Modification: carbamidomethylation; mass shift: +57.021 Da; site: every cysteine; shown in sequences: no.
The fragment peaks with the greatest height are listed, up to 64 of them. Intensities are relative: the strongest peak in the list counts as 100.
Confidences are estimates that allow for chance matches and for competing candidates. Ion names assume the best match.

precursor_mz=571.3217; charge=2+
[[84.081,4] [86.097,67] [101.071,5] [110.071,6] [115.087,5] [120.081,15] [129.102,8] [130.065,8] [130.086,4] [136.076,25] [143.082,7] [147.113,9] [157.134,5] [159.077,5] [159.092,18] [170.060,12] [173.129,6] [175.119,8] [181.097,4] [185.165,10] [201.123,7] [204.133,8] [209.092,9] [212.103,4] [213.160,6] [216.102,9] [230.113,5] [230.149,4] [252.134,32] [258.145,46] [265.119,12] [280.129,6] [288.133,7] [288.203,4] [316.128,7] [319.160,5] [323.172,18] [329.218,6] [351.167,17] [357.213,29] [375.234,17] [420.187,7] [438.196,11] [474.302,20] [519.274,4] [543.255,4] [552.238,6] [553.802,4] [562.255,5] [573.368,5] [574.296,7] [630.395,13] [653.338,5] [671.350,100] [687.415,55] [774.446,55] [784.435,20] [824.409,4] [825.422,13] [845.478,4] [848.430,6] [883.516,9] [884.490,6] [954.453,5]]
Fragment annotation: immonium L/I at 86.097 | a1 at 101.071 | y1 at 175.119 | b2-NH3 at 209.092 | int AAS-H2O at 212.103 | int AAS at 230.113 | b3-NH3 at 280.129 | y2 at 288.203 | b4-NH3 at 351.167 | y3 at 375.234 | b5-NH3 at 438.196 | y4 at 474.302 | b7-NH3 at 552.238 | y5 at 573.368 | y6 at 630.395 | y7 at 687.415 | y8 at 774.446 | y9 at 845.478
Possible sequences:
* QPAASGGVVSLR, probability 99%
Molecular formula: C48H84N16O16; Precursor mass error: +3.3 ppm; Matched intensity: 36%; Backbone bonds with an ion: 9 of 11; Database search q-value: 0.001; From protein: AT-hook motif nuclear-localized protein 15 (AHL15, Q9M2S3); Residues: 159-170; Species: Arabidopsis thaliana; Neutral mass: 1140.629 Da; Order taken from the database: Q1-A3

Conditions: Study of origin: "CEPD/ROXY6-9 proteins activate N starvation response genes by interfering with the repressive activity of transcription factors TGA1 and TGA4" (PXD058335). Sample species: Arabidopsis thaliana. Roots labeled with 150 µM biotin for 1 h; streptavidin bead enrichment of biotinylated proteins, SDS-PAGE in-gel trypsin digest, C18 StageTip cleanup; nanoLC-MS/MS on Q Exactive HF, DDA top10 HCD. Sample details: strain: Col-0; material: root; treatment: biotin 150 µM, 1 h; extract: streptavidin pull-down of biotinylated proteins. enzyme=trypsin. Instrument | Q Exactive HF. Fragments with a clear isotope pattern were recalculated as singly charged ions.